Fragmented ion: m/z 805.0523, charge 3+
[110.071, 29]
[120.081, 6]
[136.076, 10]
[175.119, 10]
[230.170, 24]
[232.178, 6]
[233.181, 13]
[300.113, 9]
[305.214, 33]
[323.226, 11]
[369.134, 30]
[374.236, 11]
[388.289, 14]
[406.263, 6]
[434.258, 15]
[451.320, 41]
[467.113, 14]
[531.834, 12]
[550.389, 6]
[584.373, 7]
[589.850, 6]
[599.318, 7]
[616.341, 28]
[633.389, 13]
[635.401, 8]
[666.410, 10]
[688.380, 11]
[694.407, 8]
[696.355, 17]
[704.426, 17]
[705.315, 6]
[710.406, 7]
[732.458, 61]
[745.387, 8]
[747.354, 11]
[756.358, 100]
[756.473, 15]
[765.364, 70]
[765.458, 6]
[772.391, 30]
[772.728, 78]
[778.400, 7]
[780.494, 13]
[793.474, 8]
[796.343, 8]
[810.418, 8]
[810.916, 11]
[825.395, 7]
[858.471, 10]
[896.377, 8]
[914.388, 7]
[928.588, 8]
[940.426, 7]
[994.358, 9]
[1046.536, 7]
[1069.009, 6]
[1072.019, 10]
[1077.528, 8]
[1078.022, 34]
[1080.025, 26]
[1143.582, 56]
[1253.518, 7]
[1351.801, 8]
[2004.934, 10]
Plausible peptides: {"[TMTpro]-EFDEDS[Phospho]EDRLVNEK[TMTpro]": "99%"}
Theoretical neutral mass: 2412.1343 Da; Precursor error: +0.3 ppm; Explained intensity: 28%; Bond coverage: 8 of 13; From protein: Septin-9 (SEPTIN9, Q9UHD8); Position in protein: 477-490; Protein's organism: Homo sapiens; Precursor neutral mass: 2412.135 Da
Annotated peaks: immonium F = 120.08; cleaved tag = 305.21; a(1) = 406.26; b(1) = 434.26; y(1) = 451.32; y(6)²⁺ = 531.83; y(9)-H3PO4²⁺ = 688.38; y(3) = 694.41; b(3) = 696.36; b(9)-H3PO4²⁺ = 705.32; parent-H3PO4³⁺ = 772.39; parent-H3PO4³⁺ iso1 = 772.73; y(4) = 793.47; y(11)-H3PO4²⁺ = 810.42; y(11)-H3PO4²⁺ iso1 = 810.92; b(4) = 825.40; b(5) = 940.43; b(8)-H3PO4 = 1253.52

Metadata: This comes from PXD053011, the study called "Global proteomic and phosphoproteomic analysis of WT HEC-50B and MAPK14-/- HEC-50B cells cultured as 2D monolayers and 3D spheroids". The sample originates from Homo sapiens. Sample details: strain: HEC-50B; material: cells; time: 12 days culture; extract: phosphopeptides (Fe-NTA enrichment); mixed conditions: wild type and MAPK14 knockout, 2D monolayer and 3D spheroid; fraction: 3. Proteolysis: trypsin. Acquisition details: instrument Orbitrap Exploris 480, fragmentation HCD.